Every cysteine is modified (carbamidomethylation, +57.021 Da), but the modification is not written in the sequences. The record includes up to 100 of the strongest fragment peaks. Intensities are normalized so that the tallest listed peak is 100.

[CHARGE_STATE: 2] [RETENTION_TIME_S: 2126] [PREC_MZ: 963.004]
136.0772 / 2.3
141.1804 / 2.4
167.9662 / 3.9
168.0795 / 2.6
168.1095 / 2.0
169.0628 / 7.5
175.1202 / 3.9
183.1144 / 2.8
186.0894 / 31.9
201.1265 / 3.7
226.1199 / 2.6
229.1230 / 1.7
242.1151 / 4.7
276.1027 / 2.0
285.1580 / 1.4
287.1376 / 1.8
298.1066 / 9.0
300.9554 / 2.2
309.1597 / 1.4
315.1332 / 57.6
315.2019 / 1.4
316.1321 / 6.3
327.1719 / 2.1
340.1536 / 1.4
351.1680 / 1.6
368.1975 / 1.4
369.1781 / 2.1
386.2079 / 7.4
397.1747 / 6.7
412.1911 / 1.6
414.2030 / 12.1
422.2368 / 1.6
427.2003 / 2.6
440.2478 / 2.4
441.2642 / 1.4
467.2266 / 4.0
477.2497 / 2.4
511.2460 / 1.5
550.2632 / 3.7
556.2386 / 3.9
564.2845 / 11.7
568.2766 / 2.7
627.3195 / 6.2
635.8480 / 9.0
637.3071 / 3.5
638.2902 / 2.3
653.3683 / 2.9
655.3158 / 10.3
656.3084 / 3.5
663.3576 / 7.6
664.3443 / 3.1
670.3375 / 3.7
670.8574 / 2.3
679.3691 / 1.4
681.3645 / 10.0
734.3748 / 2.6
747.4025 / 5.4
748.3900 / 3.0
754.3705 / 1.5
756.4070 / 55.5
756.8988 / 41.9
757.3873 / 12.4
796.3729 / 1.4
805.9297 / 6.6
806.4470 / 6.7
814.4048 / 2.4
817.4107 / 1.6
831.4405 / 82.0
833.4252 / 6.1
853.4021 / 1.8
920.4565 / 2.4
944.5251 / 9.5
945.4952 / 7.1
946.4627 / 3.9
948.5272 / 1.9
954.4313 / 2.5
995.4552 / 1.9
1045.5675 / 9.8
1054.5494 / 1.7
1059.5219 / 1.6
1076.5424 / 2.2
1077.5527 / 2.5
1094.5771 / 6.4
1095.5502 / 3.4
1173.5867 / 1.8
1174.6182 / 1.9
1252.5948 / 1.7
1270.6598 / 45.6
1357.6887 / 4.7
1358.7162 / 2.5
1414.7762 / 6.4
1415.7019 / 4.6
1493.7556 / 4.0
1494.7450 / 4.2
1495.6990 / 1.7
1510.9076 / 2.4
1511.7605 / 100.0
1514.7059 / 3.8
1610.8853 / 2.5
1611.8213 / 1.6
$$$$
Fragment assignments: y1+ 175.1202, y4+ 477.2497, y5+ 564.2845, y7+ 734.3748, y8+ 831.4405, y9+ 944.5251, y10+ 1045.5675, y12+ 1270.6598, y12++ 635.8480, y13+ 1357.6887, y13++ 679.3691, y15+ 1511.7605, y15++ 756.4070, y16+ 1610.8853, y16++ 805.9297, b2+ 186.0894, b3+ 315.1332, b4+ 414.2030, b5+ 511.2460, b6+ 568.2766, b7+ 655.3158, b11+ 1094.5771, y8-NH3+ 814.4048, y12-NH3++ 627.3195, y13-NH3++ 670.8574, y15-H2O+ 1493.7556, y15-NH3+ 1494.7450, y15-H2O++ 747.4025, b2-H2O+ 168.0795, b2-NH3+ 169.0628, b3-NH3+ 298.1066, b4-NH3+ 397.1747, b6-H2O+ 550.2632, b7-H2O+ 637.3071, b7-NH3+ 638.2902, b11-H2O+ 1076.5424, b11-NH3+ 1077.5527, b12-H2O+ 1173.5867, a3+ 287.1376, a4+ 386.2079, IS-H2O internal 183.1144, IS internal 201.1265, PQ internal 226.1199, PGS internal 242.1151, PQT-H2O internal 309.1597, PQT internal 327.1719, PGSPQ internal 467.2266
Sequence: GQEVPGSPQTLPGISSSQR
Assignment confidence: 99%
Chemical formula: C80H133N25O30 | Share of listed intensity explained: 73% | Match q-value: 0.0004 | Protein match: Collagen alpha-1(VII) chain (COL7A1, Q02388) | Residues: 996-1014 | Species: Homo sapiens | Residues the ladder does not order: G1-Q2, P8-Q9, G13-I14, S16-Q18

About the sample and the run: In terms of species, the sample is from Homo sapiens. Experimental condition: strain: HK-2; material: cells. The sample was digested using trypsin. Fragmentation by HCD; spectra measured on Q Exactive.